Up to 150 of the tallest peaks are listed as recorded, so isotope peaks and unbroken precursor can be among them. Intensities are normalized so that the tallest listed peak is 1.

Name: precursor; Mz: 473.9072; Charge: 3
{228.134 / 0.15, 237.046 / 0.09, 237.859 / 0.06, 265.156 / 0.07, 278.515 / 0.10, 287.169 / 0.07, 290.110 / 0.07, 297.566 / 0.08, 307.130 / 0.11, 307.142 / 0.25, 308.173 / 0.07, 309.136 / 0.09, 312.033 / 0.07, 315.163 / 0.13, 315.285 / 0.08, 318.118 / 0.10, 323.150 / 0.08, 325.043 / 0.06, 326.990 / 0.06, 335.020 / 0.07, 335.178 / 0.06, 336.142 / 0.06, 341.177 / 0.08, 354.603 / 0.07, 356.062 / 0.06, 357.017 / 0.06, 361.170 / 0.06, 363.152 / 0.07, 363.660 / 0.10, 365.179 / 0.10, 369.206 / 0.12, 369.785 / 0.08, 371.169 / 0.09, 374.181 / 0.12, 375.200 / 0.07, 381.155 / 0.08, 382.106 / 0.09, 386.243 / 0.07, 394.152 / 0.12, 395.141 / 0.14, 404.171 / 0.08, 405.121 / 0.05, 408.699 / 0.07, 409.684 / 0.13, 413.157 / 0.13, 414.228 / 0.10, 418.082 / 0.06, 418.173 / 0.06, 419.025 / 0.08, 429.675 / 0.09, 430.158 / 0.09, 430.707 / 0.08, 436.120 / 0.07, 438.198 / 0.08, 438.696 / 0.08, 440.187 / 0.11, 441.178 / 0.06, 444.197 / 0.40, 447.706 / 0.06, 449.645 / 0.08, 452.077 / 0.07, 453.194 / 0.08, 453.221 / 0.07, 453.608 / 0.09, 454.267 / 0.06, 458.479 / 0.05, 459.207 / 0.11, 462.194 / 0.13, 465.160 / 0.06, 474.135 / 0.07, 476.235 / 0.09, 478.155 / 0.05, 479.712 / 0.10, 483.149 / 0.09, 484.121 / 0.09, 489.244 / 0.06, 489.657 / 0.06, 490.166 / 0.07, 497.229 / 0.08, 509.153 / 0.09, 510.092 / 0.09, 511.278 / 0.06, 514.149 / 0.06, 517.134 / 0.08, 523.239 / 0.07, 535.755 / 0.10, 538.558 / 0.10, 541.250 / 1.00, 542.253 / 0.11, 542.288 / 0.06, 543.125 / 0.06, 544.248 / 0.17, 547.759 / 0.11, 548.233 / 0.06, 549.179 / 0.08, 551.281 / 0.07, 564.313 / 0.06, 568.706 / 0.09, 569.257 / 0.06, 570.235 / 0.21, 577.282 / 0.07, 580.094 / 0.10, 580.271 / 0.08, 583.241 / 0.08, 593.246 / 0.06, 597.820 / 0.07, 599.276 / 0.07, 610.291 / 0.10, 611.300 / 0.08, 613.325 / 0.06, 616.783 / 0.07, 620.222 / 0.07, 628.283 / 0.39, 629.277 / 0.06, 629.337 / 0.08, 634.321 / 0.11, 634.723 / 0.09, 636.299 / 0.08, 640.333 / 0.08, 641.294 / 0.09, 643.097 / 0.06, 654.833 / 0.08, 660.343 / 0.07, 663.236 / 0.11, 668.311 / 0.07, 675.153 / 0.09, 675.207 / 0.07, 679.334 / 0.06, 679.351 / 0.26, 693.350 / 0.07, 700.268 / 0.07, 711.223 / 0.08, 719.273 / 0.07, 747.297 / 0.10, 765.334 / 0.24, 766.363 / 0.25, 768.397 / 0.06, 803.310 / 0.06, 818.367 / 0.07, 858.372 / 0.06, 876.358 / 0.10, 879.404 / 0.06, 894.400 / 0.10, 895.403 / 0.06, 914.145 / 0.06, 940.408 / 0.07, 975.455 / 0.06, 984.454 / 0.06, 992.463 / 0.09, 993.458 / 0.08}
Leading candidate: ISNIVQHSPHC(+57.02)K
Confidence: secure, 99%
Mods: carbamidomethylation on C11
Calculated mass: 1418.7089 Da
Share of listed intensity explained: 24%
Bonds covered: 8 of 11
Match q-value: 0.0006
Cleavage: one end was not made by the enzyme
Order taken from the database: I1-S2, V5-Q6, C11-K12
Peak labels:
287.169 a3
290.110 y2-NH3
307.142 y2
315.163 b3
414.228 int SNIV
438.198 y7-H2O^2
438.696 y7-H2O^2 iso1
444.197 y3
459.207 int HSPH
523.239 y4-H2O
541.250 y4
542.253 y4 iso1
610.291 y10^2
628.283 y5
765.334 y6
876.358 y7-NH3
992.463 y8
993.458 y8 iso1

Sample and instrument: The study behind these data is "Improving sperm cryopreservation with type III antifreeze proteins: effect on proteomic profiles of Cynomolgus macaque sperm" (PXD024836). Sample conditions: organism: Macaca fascicularis; material: sperm. Protease: trypsin. Instrument = timsTOF Pro.